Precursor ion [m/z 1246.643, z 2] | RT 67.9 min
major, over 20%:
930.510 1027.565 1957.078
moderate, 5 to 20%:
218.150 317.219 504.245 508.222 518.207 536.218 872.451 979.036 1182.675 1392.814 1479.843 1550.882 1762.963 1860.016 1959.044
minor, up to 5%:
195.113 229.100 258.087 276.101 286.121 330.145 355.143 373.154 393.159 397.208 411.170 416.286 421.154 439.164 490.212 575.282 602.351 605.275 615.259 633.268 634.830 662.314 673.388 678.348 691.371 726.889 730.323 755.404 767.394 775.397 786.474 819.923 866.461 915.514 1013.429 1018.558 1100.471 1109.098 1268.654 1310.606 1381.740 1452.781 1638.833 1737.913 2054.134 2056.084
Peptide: MGSYPPPPDASPLPGLEIAGEVVAK (prob. 99%)
Mods: none
Molecular formula: C113H178N26O35S
Monoisotopic mass: 2491.2669 Da
Explained intensity: 79%
Bonds covered: 16 of 24
Protein match: Zinc-binding dehydrogenase (GPY51_04005, A0A6L9JMU7)
Position in protein: 59-83
Organism: Photorhabdus laumondii
Neutral mass: 2491.271 Da
Order taken from the database: M1-S3, P8-D9, P12-L13, P14-L16, G20-E21, A24-K25
Ions assigned:
195.113 internal-PP
218.150 y2
258.087 b3-H2O
276.101 b3
317.219 y3
397.208 internal-PGLE
411.170 a4
416.286 y4
421.154 b4-H2O
439.164 b4
504.245 internal-PPPPD
508.222 a5
518.207 b5-H2O
536.218 b5
575.282 internal-PPPPDA
602.351 y6
605.275 a6
615.259 b6-H2O
633.268 b6
673.388 y7
730.323 b7
786.474 y8
915.514 y9
930.510 y19++
979.036 y20++
1018.558 y21-H2O++
1027.565 y21++
1100.471 b11
1109.098 y22++
1182.675 y12
1310.606 b13
1392.814 y14
1479.843 y15
1550.882 y16
1762.963 y18
1860.016 y19
1957.078 y20
2054.134 y21

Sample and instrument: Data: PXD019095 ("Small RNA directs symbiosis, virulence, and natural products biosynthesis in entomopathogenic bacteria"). Biological source: Photorhabdus laumondii. Protease used: trypsin. Acquisition instrument: Q Exactive.